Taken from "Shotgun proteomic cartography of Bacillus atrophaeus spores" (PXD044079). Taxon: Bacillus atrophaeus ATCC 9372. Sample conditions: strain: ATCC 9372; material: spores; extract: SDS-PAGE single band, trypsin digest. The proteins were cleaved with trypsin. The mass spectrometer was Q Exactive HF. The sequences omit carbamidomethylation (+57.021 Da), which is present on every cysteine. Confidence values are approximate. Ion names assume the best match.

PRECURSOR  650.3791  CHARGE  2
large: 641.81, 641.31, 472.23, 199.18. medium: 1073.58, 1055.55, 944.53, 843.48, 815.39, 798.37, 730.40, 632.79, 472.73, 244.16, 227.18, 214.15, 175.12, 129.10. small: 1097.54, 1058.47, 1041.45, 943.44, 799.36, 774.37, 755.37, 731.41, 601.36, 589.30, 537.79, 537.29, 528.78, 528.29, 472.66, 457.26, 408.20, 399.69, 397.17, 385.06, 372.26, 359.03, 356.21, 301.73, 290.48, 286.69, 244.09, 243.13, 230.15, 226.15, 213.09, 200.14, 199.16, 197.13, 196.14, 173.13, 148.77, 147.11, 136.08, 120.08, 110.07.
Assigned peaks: 472.23 is internal-TLEQ | 199.18 is a2 | 1073.58 is y9 | 227.18 is b2 | 129.10 is y1-H2O | 730.40 is y6 | 944.53 is y8 | 244.16 is y2 | 843.48 is y7 | 1055.55 is y9-H2O | 601.36 is y5 | 528.78 is y9-NH3 2+ | 537.79 is y9 2+ M+1 | 537.29 is y9 2+ | 457.26 is b4 | 356.21 is b3 | 147.11 is y1 | 528.29 is y9-H2O 2+ | 372.26 is y3 | 226.15 is y2-H2O
ID: LIETLEQTKPK, 99%
Elemental formula: C58H102N14O19; Precursor error: -0.7 ppm; Matched intensity: 49%; Cleavages seen: 8 of 10; From protein: YkzE (BATR1942_04505, A0ABM5LVG6); Location: 38-48; Species: Bacillus atrophaeus